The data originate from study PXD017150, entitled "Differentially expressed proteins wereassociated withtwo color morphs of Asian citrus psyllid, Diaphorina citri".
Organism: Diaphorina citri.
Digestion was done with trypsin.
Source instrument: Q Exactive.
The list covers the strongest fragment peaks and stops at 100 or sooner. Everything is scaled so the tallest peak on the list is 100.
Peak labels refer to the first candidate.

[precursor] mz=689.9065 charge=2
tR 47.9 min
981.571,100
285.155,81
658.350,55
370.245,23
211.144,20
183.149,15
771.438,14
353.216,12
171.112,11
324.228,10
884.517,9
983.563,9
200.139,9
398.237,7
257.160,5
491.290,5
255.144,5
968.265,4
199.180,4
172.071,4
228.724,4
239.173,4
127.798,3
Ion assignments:
658.350 y6
771.438 y7
884.517 y8
981.571 y9
491.290 y9(2+)
171.112 b2
285.155 b3
398.237 b4
255.144 y2-NH3
257.160 a3
370.245 a4
172.071 internal GN
183.149 internal LP-CO
211.144 internal LP
324.228 internal LPI
What it could be:
1) LGNLPIIPTTSPR (0.99)
Calculated monoisotopic mass: 1377.7980 Da | Precursor mass error: +0.3 ppm | Explained intensity: 88% | Cleavages seen: 6 of 12 | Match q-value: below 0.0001